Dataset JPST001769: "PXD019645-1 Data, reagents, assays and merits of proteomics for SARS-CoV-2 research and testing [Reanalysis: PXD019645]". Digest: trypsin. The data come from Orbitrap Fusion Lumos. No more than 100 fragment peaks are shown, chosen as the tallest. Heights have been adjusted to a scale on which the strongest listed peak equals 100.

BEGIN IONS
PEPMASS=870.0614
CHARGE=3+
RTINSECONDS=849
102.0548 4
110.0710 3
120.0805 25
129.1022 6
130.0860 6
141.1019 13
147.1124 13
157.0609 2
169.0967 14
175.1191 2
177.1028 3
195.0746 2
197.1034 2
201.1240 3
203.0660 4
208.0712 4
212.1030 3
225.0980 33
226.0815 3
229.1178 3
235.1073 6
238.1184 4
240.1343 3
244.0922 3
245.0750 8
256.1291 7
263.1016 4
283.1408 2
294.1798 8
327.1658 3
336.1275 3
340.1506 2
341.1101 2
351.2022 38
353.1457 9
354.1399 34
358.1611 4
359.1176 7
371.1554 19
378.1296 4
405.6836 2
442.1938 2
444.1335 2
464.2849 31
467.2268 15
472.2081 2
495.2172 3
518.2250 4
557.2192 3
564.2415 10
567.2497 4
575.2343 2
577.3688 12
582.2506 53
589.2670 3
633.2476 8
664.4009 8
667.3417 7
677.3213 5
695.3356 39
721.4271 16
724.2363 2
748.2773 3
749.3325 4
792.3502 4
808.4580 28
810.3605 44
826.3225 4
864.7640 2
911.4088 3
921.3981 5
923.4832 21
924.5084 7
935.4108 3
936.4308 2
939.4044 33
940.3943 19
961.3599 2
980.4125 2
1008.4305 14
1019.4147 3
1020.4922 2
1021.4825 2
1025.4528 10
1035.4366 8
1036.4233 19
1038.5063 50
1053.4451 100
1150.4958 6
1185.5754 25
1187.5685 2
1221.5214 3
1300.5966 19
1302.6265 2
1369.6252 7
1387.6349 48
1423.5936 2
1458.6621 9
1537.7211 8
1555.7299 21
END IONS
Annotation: E immonium = 102.0548, H immonium = 110.0710, F immonium = 120.0805, y1-H2O = 129.1022, y1-NH3 = 130.0860, int(PA-CO) = 141.1019, y1 = 147.1124, int(PA) = 169.0967, a2 = 197.1034, int(SL) = 201.1240, int(SD) = 203.0660, int(NP) = 212.1030, b2 = 225.0980, int(EN-H2O) = 226.0815, int(LD) = 229.1178, int(DF-CO) = 235.1073, int(PAS-H2O) = 238.1184, int(EN) = 244.0922, int(DE) = 245.0750, int(PAS) = 256.1291, int(DF) = 263.1016, int(NPA) = 283.1408, y2 = 294.1798, b3-H2O = 336.1275, int(ELD-H2O) = 340.1506, int(DEN-H2O) = 341.1101, y3 = 351.2022, b3 = 354.1399, int(ELD) = 358.1611, int(DEN) = 359.1176, int(PASD) = 371.1554, int(DFD) = 378.1296, b7++ = 405.6836, y4 = 464.2849, b4 = 467.2268, int(HELD) = 495.2172, b9-H2O++ = 518.2250, b5-H2O = 564.2415, y5 = 577.3688, b5 = 582.2506, int(PASDFD) = 633.2476, y6 = 664.4009, a6 = 667.3417, b6-H2O = 677.3213, b6 = 695.3356, y7 = 721.4271, b7-H2O = 792.3502, y8 = 808.4580, b7 = 810.3605, a8 = 911.4088, b8-H2O = 921.3981, y9 = 923.4832, b8 = 939.4044, y10-H2O = 1020.4922, y10-NH3 = 1021.4825, a9 = 1025.4528, b9-H2O = 1035.4366, b9-NH3 = 1036.4233, y10 = 1038.5063, b9 = 1053.4451, b10 = 1150.4958, y11 = 1185.5754, y12 = 1300.5966, y13-H2O = 1369.6252, y13 = 1387.6349, b13 = 1423.5936, y14 = 1458.6621, y15-H2O = 1537.7211, y15 = 1555.7299
Call: SHELDIDENPASDFDDSGSLLGFK (0.99)
Mods: none
Error: +0.4 ppm
Bonds covered: 22 of 23
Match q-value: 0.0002
Residues whose order the peaks leave open: S1-H2